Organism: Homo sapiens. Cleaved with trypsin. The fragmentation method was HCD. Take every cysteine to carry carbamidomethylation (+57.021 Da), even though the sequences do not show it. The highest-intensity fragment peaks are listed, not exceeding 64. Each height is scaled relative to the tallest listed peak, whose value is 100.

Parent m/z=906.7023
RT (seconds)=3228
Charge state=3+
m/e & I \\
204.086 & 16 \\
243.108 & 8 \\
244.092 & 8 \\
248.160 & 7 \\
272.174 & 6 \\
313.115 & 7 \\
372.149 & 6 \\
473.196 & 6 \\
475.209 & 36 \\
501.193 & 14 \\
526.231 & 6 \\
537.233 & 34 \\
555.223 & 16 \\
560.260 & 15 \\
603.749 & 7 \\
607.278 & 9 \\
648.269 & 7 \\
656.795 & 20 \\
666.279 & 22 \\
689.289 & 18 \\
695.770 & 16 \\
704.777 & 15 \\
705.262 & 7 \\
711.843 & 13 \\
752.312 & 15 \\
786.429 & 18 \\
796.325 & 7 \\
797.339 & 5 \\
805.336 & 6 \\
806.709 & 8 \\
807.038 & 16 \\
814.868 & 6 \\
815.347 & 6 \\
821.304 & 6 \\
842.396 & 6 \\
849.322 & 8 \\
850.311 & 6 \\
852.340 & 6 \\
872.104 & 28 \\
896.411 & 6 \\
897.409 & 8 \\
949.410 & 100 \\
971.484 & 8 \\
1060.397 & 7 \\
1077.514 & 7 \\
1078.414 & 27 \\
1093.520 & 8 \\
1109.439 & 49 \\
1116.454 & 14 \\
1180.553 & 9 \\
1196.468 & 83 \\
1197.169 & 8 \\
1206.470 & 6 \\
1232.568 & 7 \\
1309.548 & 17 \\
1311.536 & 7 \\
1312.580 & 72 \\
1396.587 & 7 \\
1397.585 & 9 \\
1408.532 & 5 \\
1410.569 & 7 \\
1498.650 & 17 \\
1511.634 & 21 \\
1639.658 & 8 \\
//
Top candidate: YDHTTACTQQDSLSCPWECETK selected as M+1, high, 90%
Modified residues: only the fixed ones
Elemental formula: C111H165N31O43S3
Calculated mass: 2716.0840 Da
Backbone bonds with an ion: 13 of 21
Protein match: Zinc finger protein 250 (ZNF250, P15622)
Observed mass: 2717.085 Da (M+1 peak)
Residues whose order the peaks leave open: Y1-A6, T8-Q9, C19-E20, T21-K22
Fragment annotation:
  244.092 QD internal
  248.160 y_2+
  372.149 QQD internal
  473.196 TQQD internal
  475.209 y_7++
  537.233 y_4+
  555.223 y_8++
  603.749 b_10++
  648.269 y_5-H2O+
  666.279 y_5+
  689.289 b_6+
  695.770 b_12-H2O++
  704.777 b_12++
  752.312 b_13-H2O++
  796.325 b_14-NH3++
  849.322 b_7+
  852.340 y_6+
  949.410 y_7+
  1060.397 b_9-H2O+
  1078.414 b_9+
  1109.439 y_8+
  1196.468 y_9+
  1206.470 b_10+
  1309.548 y_10+
  1396.587 y_11+
  1397.585 y_11+ M+1
  1408.532 b_12+
  1511.634 y_12+
  1639.658 y_13+